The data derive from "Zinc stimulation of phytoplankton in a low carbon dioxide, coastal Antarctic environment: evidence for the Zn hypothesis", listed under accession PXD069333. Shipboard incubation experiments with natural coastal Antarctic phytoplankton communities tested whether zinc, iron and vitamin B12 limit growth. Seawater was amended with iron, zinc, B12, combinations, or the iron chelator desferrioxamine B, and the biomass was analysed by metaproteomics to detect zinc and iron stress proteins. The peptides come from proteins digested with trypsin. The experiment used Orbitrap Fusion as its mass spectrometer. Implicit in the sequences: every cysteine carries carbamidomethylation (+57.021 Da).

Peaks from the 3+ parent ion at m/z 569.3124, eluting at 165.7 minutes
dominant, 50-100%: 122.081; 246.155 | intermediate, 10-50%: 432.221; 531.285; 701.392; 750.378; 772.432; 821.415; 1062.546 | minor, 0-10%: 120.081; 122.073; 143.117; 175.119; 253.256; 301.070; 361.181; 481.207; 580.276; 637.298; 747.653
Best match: IDDHVGIAIAGLVADAR
Match probability: 0.99
Modified residues: none | Monoisotopic mass: 1704.9159 Da | Mass error: -0.3 ppm | Matched intensity: 65% | Backbone bonds with an ion: 13 of 16 | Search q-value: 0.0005 | Measured neutral mass: 1704.915 Da
Peak labels:
175.119: y1
246.155: y2
361.181: y3
432.221: y4
531.285: y5
701.392: y7
772.432: y8
481.207: b4
580.276: b5
637.298: b6
750.378: b7
821.415: b8
1062.546: b11